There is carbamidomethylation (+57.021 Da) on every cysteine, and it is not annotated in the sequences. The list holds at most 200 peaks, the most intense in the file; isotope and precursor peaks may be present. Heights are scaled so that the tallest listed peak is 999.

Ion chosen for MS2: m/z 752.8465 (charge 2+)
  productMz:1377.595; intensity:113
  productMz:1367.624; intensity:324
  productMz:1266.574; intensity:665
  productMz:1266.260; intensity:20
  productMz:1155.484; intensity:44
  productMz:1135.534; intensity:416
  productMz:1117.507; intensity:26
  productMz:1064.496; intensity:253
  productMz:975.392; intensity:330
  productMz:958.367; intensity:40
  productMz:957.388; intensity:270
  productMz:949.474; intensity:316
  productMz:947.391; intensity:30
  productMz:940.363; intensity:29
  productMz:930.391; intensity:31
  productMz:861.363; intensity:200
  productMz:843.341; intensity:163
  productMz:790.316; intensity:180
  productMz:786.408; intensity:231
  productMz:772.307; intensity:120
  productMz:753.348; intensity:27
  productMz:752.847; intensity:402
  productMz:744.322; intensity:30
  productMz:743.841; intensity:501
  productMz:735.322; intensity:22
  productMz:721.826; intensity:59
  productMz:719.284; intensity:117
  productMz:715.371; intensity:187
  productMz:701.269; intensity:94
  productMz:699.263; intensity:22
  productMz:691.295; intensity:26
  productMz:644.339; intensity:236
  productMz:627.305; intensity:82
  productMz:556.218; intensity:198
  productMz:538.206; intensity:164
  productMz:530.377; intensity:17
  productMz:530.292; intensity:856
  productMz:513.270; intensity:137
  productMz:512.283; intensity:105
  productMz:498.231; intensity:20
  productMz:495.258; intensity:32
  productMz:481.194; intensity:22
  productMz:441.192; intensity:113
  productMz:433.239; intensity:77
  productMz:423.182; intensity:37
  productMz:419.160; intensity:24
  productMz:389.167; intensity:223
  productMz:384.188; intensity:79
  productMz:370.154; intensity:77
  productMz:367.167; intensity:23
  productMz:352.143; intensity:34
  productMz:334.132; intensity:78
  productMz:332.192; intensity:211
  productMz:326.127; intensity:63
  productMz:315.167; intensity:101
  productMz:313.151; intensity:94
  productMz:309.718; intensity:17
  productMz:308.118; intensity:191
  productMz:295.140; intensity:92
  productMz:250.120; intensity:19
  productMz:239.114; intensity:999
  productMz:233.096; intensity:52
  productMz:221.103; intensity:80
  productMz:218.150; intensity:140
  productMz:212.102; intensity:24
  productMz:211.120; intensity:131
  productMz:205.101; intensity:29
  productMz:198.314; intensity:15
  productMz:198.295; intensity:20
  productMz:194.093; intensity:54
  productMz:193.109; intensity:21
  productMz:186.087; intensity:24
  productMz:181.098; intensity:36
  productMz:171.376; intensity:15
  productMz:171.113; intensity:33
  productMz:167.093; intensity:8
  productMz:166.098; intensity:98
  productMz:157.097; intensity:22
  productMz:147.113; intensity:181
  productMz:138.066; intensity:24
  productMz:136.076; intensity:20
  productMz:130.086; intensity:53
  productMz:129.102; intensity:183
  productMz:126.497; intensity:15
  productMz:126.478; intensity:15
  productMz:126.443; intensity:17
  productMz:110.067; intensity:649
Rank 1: HTMADYAANPTNAK, probability 0.99
Mods: none | Precursor error: +0.5 ppm | Backbone bonds with an ion: 13 of 13 | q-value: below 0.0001 | Protein's organism: Sordaria macrospora | Neutral mass: 1503.678 Da | Residues the ladder does not order: none
Fragment matches:
y1	147.11
y2	218.15
y3	332.19
y4	433.24
y5	530.29
y6	644.34
y7	715.37
y8	786.41
y9	949.47
y10	1064.50
y11	1135.53
y12	1266.57
y13	1367.62
b2	239.11
b3	370.15
b4	441.19
b5	556.22
b6	719.28
b7	790.32
b8	861.36
b9	975.39
y1-H2O	129.10
y1-NH3	130.09
y3-NH3	315.17
y5-H2O	512.28
y5-NH3	513.27
y6-NH3	627.31
b2-H2O	221.10
b3-H2O	352.14
b4-H2O	423.18
b5-H2O	538.21
b6-H2O	701.27
b7-H2O	772.31
b8-H2O	843.34
b9-H2O	957.39
b9-NH3	958.37
b11-H2O	1155.48
a2	211.12
p-H2O++	743.84
p++	752.85
internal-AN	186.09
internal-TM-CO	205.10
internal-NP	212.10
internal-TM	233.10
internal-NPT-H2O	295.14
internal-NPT	313.15
internal-ANPT	384.19
internal-TMAD	419.16
imm Y	136.08
p++ isotope	753.35

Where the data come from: The sample is from Sordaria macrospora. Sample details: strain: R19027 (wild type); genotype: wild type; genome: PRJNA391581; material: mycelium; time: 7 days; medium: BMM liquid medium; method: trypsin digestion, pH 8. Digestion: trypsin.